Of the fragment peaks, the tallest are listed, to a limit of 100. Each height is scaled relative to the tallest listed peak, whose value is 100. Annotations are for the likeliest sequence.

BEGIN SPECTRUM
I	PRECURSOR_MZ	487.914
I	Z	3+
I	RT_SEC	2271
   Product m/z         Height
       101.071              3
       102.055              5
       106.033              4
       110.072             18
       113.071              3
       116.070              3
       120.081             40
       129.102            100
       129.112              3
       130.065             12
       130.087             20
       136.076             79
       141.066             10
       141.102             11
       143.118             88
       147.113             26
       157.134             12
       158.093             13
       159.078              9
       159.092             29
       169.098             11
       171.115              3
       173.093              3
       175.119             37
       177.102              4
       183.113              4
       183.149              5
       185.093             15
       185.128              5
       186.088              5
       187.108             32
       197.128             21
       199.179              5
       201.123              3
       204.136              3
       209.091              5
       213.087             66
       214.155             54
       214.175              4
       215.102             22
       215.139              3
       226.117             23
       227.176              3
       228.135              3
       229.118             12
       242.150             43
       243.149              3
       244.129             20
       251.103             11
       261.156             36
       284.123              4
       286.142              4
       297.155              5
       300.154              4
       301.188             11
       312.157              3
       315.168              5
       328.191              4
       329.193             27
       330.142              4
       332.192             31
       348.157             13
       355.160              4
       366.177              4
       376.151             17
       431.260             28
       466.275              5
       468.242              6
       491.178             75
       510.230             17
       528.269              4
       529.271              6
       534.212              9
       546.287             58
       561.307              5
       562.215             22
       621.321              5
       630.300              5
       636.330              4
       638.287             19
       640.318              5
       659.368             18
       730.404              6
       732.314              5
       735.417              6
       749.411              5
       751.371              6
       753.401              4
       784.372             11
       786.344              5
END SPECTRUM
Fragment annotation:
129.102 → y1-H2O
130.087 → y1-NH3
136.076 → immonium Y
143.118 → a1
147.113 → y1
171.115 → b1
214.155 → a2
242.150 → b2
244.129 → y2-NH3
261.156 → y2
284.123 → internal APD
286.142 → internal DVA
300.154 → internal DAL
315.168 → y3-NH3
332.192 → y3
376.151 → internal PDY
431.260 → y4
491.178 → internal PDYD
528.269 → y5-H2O
529.271 → y5-NH3
546.287 → y5
562.215 → internal PDYDA
659.368 → y6
730.404 → y7
732.314 → b6
First choice: (+57.02)-LAPDYDALDVANK (confidence 0.70) / LAPDYD(+57.02)ALDVANK (confidence 0.05)
Too few site-determining ions to place the modification firmly.

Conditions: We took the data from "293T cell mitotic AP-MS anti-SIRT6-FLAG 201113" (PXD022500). The sample originates from Homo sapiens. Sample conditions: strain: HEK293T; material: cells; treatment: paclitaxel (mitotic arrest); time: mitosis; medium: DMEM with 10% fetal bovine serum; extract: anti-FLAG immunoprecipitation, in-gel digest. For digestion, trypsin was used. The mass spectrometer used was Q Exactive HF, with HCD as the fragmentation method.